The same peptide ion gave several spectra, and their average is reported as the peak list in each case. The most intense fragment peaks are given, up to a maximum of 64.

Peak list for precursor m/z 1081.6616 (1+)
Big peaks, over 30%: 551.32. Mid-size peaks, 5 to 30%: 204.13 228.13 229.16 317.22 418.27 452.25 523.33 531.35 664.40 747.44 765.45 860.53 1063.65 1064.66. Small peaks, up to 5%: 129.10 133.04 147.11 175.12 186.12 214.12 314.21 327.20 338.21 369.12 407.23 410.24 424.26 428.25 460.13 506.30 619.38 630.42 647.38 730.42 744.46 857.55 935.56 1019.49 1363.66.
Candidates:
* Q(pyro)ILNVLTLGK: high, 99%
Modifications: cyclisation to pyroglutamate on Q1; Theoretical neutral mass: 1080.6543 Da; Explained intensity: 88%; Backbone bonds with an ion: 8 of 9; Organism: Homo sapiens; Residues the ladder does not order: Q1-I2
Fragment annotation: {"147.11": "y1", "204.13": "y2", "317.22": "y3", "418.27": "y4", "531.35": "y5", "630.42": "y6", "744.46": "y7", "857.55": "y8", "338.21": "b3", "452.25": "b4", "551.32": "b5", "664.40": "b6", "765.45": "b7", "935.56": "b9", "129.10": "y1-H2O", "186.12": "y2-H2O", "647.38": "b6-NH3", "747.44": "b7-H2O", "860.53": "b8-H2O", "424.26": "a4", "523.33": "a5", "1063.65": "prec-H2O", "214.12": "int(NV)", "228.13": "int(LN)", "314.21": "int(VLT)", "327.20": "int(LNV)", "428.25": "int(NVLT)"}

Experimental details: Sample source (organism): Homo sapiens. The data were collected using HCD fragmentation.